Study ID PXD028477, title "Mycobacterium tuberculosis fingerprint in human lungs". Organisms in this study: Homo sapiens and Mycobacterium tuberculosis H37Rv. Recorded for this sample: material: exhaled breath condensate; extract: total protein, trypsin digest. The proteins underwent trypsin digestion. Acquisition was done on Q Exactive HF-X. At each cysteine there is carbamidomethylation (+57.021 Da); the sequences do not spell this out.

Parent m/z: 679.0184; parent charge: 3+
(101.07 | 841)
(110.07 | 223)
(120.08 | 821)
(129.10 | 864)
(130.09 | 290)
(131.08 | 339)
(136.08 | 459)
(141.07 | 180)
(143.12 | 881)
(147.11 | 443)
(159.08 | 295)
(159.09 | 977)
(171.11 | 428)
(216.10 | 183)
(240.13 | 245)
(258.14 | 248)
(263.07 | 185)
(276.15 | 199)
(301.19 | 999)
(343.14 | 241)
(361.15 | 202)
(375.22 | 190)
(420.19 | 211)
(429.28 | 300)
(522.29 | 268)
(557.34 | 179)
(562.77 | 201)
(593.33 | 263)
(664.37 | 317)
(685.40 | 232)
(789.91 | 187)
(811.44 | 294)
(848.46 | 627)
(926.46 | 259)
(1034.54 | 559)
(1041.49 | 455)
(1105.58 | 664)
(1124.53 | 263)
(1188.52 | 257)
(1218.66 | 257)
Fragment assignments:
101.07,immonium Q
129.10,y1-18
130.09,y1-17
131.08,a2
136.08,immonium Y
141.07,b2-18
147.11,y1
159.08,b2
159.09,immonium W
216.10,SQ internal
240.13,GIS-18 internal
258.14,GIS internal
301.19,y3
343.14,SSW-18 internal
361.15,SSW internal
420.19,YQQ internal
429.28,y4
557.34,y5
685.40,y6
789.91,y13^2+
848.46,y7
1034.54,y8
1105.58,y9
1218.66,y10
ID: ASQGISSWLAWYQQKPGK
ID confidence: 0.99
Modified residues: none
Elemental formula: C94H139N25O26
Calculated mass: 2034.0323 Da
Precursor mass error: +0.5 ppm
Cleavages seen: 11 of 17
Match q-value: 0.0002
Precursor neutral mass: 2034.033 Da
Further peaks fit a co-eluting peptide: AVM[Oxidation]DDFAAFVEK, charge 2, m/z 679.82; its peaks: b2 171.11, y2 276.15, y3 375.22, y4 522.29, y5 593.33, y6 664.37, y7 811.44, y8 926.46, y9 1041.49, y10 1188.52